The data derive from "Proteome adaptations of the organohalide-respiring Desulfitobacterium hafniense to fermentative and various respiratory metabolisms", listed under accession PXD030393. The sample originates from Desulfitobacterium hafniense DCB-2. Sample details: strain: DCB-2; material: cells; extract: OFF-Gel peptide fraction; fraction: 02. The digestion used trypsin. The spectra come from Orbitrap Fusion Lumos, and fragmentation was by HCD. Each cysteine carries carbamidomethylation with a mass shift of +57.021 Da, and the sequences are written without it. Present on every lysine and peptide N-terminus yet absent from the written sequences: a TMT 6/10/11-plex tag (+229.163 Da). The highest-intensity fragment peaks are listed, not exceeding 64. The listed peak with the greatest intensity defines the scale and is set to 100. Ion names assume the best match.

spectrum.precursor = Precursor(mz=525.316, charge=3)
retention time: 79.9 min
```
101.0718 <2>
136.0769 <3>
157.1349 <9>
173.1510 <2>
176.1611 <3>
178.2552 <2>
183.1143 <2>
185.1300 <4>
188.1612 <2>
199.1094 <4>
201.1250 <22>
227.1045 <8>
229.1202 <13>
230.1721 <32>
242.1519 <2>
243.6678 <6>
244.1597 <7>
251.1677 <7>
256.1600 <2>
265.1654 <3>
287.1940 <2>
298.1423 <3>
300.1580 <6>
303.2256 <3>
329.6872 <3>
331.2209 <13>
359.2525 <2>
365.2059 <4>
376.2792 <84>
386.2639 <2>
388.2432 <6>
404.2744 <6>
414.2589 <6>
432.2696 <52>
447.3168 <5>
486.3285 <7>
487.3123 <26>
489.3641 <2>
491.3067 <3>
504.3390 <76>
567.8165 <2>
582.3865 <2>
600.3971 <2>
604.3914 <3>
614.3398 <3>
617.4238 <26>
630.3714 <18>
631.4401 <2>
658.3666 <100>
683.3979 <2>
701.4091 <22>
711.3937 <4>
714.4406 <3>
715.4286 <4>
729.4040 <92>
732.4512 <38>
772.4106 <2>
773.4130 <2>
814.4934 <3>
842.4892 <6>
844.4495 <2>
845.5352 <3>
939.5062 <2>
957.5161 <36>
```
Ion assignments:
376.28: y1 +K
504.34: y2 +Q
617.42: y3 +L
732.45: y4 +D
845.54: y5 +I
331.22: b1 +T
432.27: b2 +T
658.37: b4 +PE
729.40: b5 +A
842.49: b6 +I
957.52: b7 +D
359.25: y1-NH3
486.33: y2-H2O
487.31: y2-NH3
244.16: y2-NH3^2
600.40: y3-NH3
714.44: y4-H2O
715.43: y4-NH3
414.26: b2-H2O
711.39: b5-H2O
939.51: b7-H2O
303.23: a1
404.27: a2
630.37: a4
701.41: a5
814.49: a6
157.13: internal-AI-CO
185.13: internal-AI
199.11: internal-TP
201.13: internal-ID-CO
227.10: internal-PE
229.12: internal-ID
242.15: internal-LQ
298.14: internal-PEA
300.16: internal-AID
101.07: imm Q
230.17: whole tag
Leading candidate: TTPEAIDLQK - 99%
Modified residues: only the fixed ones
Calculated mass: 1572.9129 Da
Matched intensity: 91%
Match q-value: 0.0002
Species: Desulfitobacterium hafniense
Precursor neutral mass: 1572.926 Da
Residues the ladder does not order: P3-E4